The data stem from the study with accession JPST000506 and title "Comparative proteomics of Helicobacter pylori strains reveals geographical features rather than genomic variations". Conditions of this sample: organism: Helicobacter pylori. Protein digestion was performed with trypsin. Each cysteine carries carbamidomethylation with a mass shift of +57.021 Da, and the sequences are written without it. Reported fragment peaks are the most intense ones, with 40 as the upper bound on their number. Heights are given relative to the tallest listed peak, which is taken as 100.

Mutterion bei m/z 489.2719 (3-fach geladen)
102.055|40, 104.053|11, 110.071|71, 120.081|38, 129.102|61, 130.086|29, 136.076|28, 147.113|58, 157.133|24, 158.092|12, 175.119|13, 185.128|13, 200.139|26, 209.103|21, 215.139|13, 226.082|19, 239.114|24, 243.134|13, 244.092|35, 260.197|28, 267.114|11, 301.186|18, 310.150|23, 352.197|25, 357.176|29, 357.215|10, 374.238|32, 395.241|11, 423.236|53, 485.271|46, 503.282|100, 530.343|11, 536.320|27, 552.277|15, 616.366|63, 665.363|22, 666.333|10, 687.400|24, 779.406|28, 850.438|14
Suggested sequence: ITHALENALENLK
Match confidence: 0.50
Alternatives: LTHALENALENLK - 0.50
Neutral mass: 1464.794 Da
Peaks accounted for (top candidate): 147.11 (y1), 260.20 (y2), 374.24 (y3), 503.28 (y4), 616.37 (y5), 687.40 (y6), 215.14 (b2), 352.20 (b3), 423.24 (b4), 536.32 (b5), 665.36 (b6), 779.41 (b7), 850.44 (b8), 129.10 (y1-H2O), 130.09 (y1-NH3), 357.22 (y3-NH3), 485.27 (y4-H2O), 395.24 (a4), 157.13 (int AL-CO), 185.13 (int AL), 209.10 (int HA), 226.08 (int EN-H2O), 239.11 (int TH), 243.13 (int LE), 244.09 (int EN), 310.15 (int THA), 357.18 (int LEN), 102.06 (imm E), 110.07 (imm H)